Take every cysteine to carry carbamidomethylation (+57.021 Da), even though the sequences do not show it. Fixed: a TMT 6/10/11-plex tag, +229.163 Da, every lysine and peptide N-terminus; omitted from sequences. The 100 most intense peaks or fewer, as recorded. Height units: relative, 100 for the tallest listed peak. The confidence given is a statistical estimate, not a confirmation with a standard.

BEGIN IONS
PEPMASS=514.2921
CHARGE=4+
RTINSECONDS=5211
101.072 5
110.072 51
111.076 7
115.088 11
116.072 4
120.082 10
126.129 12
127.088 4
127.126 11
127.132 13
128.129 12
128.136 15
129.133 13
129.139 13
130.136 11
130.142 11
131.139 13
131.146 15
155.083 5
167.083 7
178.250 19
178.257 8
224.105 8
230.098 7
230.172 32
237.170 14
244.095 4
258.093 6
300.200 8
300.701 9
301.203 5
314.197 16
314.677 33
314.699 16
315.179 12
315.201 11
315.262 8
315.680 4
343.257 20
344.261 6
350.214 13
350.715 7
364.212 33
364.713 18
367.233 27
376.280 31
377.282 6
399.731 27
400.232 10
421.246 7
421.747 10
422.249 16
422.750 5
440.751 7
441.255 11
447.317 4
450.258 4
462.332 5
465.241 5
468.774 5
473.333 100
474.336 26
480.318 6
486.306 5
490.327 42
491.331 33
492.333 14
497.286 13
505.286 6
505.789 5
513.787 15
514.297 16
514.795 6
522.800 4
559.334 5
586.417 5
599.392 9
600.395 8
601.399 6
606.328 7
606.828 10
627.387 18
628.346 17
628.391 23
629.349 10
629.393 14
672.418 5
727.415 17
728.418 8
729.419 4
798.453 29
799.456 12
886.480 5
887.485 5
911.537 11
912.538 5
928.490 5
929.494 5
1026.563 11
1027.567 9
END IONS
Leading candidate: HFNVALDQGPCLPK (almost certain)
PTMs: only the fixed ones
Molecular formula: C87[13C]8H150N22[15N]2O24S
Theoretical neutral mass: 2053.1185 Da
Intensity explained: 60%
Bond coverage: 10 of 13
Protein match: Radical SAM domain protein (Dhaf_4919, B8G0H7)
Location: 350-363
Annotation:
mz,ion
101.07,immonium Q
110.07,immonium H
111.08,immonium H M+1
120.08,immonium F
126.13,reporter ion
127.09,int GP-CO
127.13,reporter ion
127.13,reporter ion
128.13,reporter ion
128.14,reporter ion
129.13,reporter ion
129.14,reporter ion
130.14,reporter ion
130.14,reporter ion
131.14,reporter ion
131.15,reporter ion
155.08,int GP
230.10,int PC-CO
230.17,tag ion
237.17,y2++
244.10,int DQ
258.09,int PC
314.68,b3++
315.18,b3++ M+1
315.68,b3++ M+2
364.21,b4++
364.71,b4++ M+1
367.23,b1
376.28,y1
377.28,y1 M+1
399.73,b5++
400.23,b5++ M+1
473.33,y2
474.34,y2 M+1
486.31,a2
586.42,y3
606.33,b9++
606.83,b9++ M+1
628.35,b3
629.35,b3 M+1
727.42,b4
728.42,b4 M+1
729.42,b4 M+2
798.45,b5
799.46,b5 M+1
911.54,b6
912.54,b6 M+1
1026.56,b7
1027.57,b7 M+1

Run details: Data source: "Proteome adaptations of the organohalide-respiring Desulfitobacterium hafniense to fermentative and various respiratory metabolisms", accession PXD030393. The material is from Desulfitobacterium hafniense DCB-2. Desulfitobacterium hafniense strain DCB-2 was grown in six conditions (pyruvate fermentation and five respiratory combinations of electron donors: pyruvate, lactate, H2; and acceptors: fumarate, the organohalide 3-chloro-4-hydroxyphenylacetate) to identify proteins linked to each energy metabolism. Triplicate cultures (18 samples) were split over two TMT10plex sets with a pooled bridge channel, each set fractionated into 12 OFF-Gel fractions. Experimental condition: strain: DCB-2; material: cells; extract: OFF-Gel peptide fraction; fraction: 09. Digestion was done with trypsin. Mass spectrometer Orbitrap Fusion Lumos, fragmentation HCD.